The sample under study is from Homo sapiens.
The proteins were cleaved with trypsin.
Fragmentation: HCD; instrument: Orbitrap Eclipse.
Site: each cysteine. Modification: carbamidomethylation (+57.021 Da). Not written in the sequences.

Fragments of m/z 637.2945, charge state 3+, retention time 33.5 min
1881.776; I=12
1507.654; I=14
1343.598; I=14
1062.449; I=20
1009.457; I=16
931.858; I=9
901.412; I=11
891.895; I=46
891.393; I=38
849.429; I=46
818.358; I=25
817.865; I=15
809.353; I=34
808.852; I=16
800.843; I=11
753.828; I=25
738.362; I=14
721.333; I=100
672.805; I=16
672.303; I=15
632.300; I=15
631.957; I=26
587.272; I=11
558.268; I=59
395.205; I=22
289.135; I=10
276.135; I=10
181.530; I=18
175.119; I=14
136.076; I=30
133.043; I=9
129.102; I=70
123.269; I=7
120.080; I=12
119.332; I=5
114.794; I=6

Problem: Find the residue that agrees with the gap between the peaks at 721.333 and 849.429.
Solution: The gap comes to 128.096. The residue that fits is lysine (K), residue mass 128.095.

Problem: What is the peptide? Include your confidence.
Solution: KFQYGNYCKYYGYR (0.99)

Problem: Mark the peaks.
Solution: y(5) at 721.333, y(4) at 558.268, y(6) at 849.429, y(13)++ 13C at 891.895, y(13)++ at 891.393, y(12)-NH3++ at 809.353, Imm-Y at 136.076, y(11)++ at 753.828, y(3) at 395.205, y(10)++ 13C at 672.805, y(7) at 1009.457, y(10)++ at 672.303, y(12)++ at 817.865, y(1) at 175.119, y(10) at 1343.598, b(6) at 738.362, Imm-F at 120.080, b(7) at 901.412, FQ internal at 276.135, CK internal at 289.135, Imm-C(cam) at 133.043

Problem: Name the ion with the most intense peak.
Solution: The peak at m/z 721.333 is y(5): the last 5 residues (YYGYR), charge 1+.

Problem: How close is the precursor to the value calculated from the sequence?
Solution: Using the theoretical m/z of 637.2945, one obtains an error of 0.0 ppm.

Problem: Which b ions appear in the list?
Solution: b6 and b7.

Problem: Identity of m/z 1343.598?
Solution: m/z 1343.598: y(10), the last 10 residues (GNYCKYYGYR), charge 1+.